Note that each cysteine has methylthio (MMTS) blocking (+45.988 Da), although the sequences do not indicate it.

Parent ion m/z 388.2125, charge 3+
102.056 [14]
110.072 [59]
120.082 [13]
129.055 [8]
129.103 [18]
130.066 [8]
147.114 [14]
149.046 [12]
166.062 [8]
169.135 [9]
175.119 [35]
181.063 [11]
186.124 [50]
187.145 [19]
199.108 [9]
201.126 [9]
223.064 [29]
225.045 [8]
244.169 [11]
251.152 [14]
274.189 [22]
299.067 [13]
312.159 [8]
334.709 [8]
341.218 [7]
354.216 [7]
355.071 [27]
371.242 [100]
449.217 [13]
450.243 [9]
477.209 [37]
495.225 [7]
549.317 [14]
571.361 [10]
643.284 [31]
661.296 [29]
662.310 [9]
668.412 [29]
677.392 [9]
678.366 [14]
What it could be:
1) EDIHPSLPVR (99%)
Precursor error: +1.2 ppm
Explained intensity: 56%
Bond coverage: 5 of 9
From protein: Glutamate--tRNA ligase, mitochondrial (MSE1, P48525)
Organism: Saccharomyces cerevisiae
Residues whose order the peaks leave open: E1-H4, S6-L7
Labelled peaks:
102.056 [14] (a1)
110.072 [59] (imm H)
120.082 [13] (n/a)
129.055 [8] (n/a)
129.103 [18] (n/a)
130.066 [8] (n/a)
147.114 [14] (n/a)
149.046 [12] (n/a)
166.062 [8] (n/a)
169.135 [9] (n/a)
175.119 [35] (y1)
181.063 [11] (n/a)
186.124 [50] (y3^2)
187.145 [19] (n/a)
199.108 [9] (n/a)
201.126 [9] (int. SL)
223.064 [29] (n/a)
225.045 [8] (n/a)
244.169 [11] (n/a)
251.152 [14] (int. IH)
274.189 [22] (y2)
299.067 [13] (n/a)
312.159 [8] (n/a)
334.709 [8] (y6^2)
341.218 [7] (n/a)
354.216 [7] (y3-NH3)
355.071 [27] (n/a)
371.242 [100] (y3)
449.217 [13] (n/a)
450.243 [9] (n/a)
477.209 [37] (b4-H2O)
495.225 [7] (b4)
549.317 [14] (n/a)
571.361 [10] (y5)
643.284 [31] (n/a)
661.296 [29] (b6-H2O)
662.310 [9] (n/a)
668.412 [29] (y6)
677.392 [9] (n/a)
678.366 [14] (n/a)

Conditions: Biological source: Saccharomyces cerevisiae. Conditions of this sample: material: mitochondria; method: Orbitrap Exploris 480, DDA positive mode. Proteins were cut into peptides with trypsin.